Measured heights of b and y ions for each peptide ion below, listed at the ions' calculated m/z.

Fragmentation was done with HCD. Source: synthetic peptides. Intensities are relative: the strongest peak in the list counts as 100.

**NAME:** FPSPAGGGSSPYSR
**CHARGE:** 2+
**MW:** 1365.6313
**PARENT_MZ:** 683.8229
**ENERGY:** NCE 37
#Peak m/z | abundance | annotation
175.119 | 11 | y1
245.128 | 40 | b2
262.151 | 3 | y2
332.160 | 18 | b3
425.214 | 1 | y3
429.213 | 2 | b4
518.246 | 53 | y11(2+)
522.267 | 19 | y4
561.762 | 8 | y12(2+)
609.299 | 10 | y5
610.289 | 6 | y13(2+)
696.331 | 8 | y6
753.353 | 13 | y7
810.374 | 24 | y8
867.396 | 100 | y9
938.433 | 68 | y10
1035.485 | 90 | y11
1105.495 | 4 | b12
1122.517 | 66 | y12
1219.570 | 5 | y13
//

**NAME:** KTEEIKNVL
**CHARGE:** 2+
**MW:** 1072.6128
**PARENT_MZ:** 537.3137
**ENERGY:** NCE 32
#Peak m/z | abundance | annotation
132.102 | 28 | y1
230.150 | 21 | b2
231.170 | 35 | y2
359.193 | 9 | b3
365.211 | 7 | b6(2+)
422.232 | 61 | b7(2+)
471.766 | 64 | b8(2+)
473.308 | 51 | y4
488.235 | 22 | b4
586.392 | 21 | y5
601.319 | 88 | b5
729.414 | 100 | b6
843.457 | 28 | b7
844.477 | 38 | y7
942.525 | 7 | b8
945.525 | 36 | y8
//

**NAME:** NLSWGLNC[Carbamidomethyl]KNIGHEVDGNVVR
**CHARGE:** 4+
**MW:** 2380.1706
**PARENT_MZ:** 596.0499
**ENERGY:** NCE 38
#Peak m/z | abundance | annotation
175.119 | 55 | y1
228.134 | 42 | b2
274.187 | 9 | y2
315.166 | 9 | b3
342.177 | 2 | y9(3+)
373.256 | 5 | y3
487.299 | 5 | y4
512.762 | 21 | y9(2+)
532.935 | 3 | y14(3+)
541.273 | 10 | y10(2+)
544.320 | 100 | y5
597.815 | 5 | y11(2+)
613.293 | 4 | b16(3+)
627.651 | 5 | y17(3+)
654.836 | 9 | y12(2+)
659.347 | 48 | y6
670.315 | 7 | b18(3+)
718.884 | 16 | y13(2+)
758.416 | 65 | y7
798.899 | 18 | y14(2+)
855.921 | 14 | y15(2+)
861.923 | 2 | b15(2+)
887.458 | 62 | y8
940.973 | 13 | y17(2+)
1024.517 | 20 | y9
1081.538 | 51 | y10
1194.623 | 18 | y11
1308.666 | 20 | y12
//

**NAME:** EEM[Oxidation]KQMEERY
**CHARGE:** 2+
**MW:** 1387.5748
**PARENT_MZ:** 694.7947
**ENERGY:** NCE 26
#Peak m/z | abundance | annotation
259.092 | 8 | b2
338.182 | 26 | y2
406.128 | 15 | b3
467.225 | 49 | y3
492.234 | 7 | y7(2+)
565.752 | 88 | y8(2+)
596.267 | 29 | y4
604.258 | 41 | b9(2+)
630.273 | 20 | y9(2+)
662.281 | 13 | b5
727.308 | 57 | y5
793.322 | 10 | b6
855.367 | 100 | y6
922.365 | 16 | b7
983.461 | 39 | y7
1051.407 | 5 | b8
1130.497 | 9 | y8
//

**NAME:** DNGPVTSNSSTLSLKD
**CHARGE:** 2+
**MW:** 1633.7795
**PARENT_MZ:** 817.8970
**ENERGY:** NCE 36
#Peak m/z | abundance | annotation
230.077 | 42 | b2
262.140 | 100 | y2
287.099 | 27 | b3
375.224 | 21 | y3
384.151 | 10 | b4
462.256 | 58 | y4
483.220 | 5 | b5
575.340 | 22 | y5
584.267 | 3 | b6
674.851 | 5 | y13(2+)
676.388 | 18 | y6
763.420 | 14 | y7
850.452 | 21 | y8
964.495 | 20 | y9
1051.527 | 48 | y10
1152.574 | 78 | y11
1251.643 | 13 | y12
1348.695 | 8 | y13
1405.717 | 4 | y14
//